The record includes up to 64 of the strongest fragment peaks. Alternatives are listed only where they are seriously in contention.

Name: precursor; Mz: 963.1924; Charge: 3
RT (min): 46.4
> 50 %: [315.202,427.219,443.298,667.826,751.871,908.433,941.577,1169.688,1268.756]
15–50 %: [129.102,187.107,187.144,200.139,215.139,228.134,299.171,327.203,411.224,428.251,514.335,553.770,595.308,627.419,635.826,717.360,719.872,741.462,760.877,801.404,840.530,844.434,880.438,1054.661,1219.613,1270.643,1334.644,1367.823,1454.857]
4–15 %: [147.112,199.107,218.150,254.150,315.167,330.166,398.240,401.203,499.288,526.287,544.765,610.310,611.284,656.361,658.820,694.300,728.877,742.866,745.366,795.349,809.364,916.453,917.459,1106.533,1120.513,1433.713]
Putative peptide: LTGM[Oxidation]SM[Oxidation]RVPTLDVSVVDLTVNLAKPAK (confidence 99%)
Precursor mass error: -0.2 ppm | Matched intensity: 90% | Bond coverage: 20 of 26 | Observed mass: 2886.555 Da | Order not shown by the fragments: L1-T2, G3-R7, P9-T10
What each peak is: 129.102 y_1-H2O, 147.112 y_1, 187.107 internal VS, 187.144 a_2, 199.107 internal PT, 200.139 y_2-H2O, 215.139 b_2, 218.150 y_2, 228.134 internal NL, 254.150 b_3-H2O, 299.171 internal NLA, 315.167 internal TVN, 315.202 y_3, 327.203 internal VNL, 330.166 internal TLD, 398.240 internal VNLA, 401.203 internal DVSV, 427.219 internal PTLD, 428.251 internal LTVN, 443.298 y_4, 514.335 y_5, 526.287 internal PTLDV, 544.765 b_10-H2O^2, 553.770 b_10^2, 610.310 b_11^2, 627.419 y_6, 658.820 b_12-H2O^2, 667.826 b_12^2, 717.360 b_13^2, 741.462 y_7, 745.366 b_7-CH4SO, 751.871 b_14-H2O^2, 760.877 b_14^2, 801.404 b_15-H2O^2, 809.364 b_7, 840.530 y_8, 844.434 b_8-CH4SO, 880.438 a_8, 908.433 b_8, 917.459 b_17^2, 941.577 y_9, 1054.661 y_10, 1106.533 b_10, 1169.688 y_11, 1219.613 b_11, 1268.756 y_12, 1270.643 b_12-CH4SO, 1334.644 b_12, 1367.823 y_13, 1433.713 b_13, 1454.857 y_14

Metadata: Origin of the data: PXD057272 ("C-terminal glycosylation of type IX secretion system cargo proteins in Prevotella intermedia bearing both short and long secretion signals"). Organism(s): Prevotella intermedia ATCC 25611 = DSM 20706. Sample details: strain: ATCC 25611; medium: brain-heart infusion and tryptic soy broth with hemin, vitamin K and cysteine; time: 24 h growth. The sample was digested using trypsin. The instrument in this experiment was Orbitrap Fusion Lumos.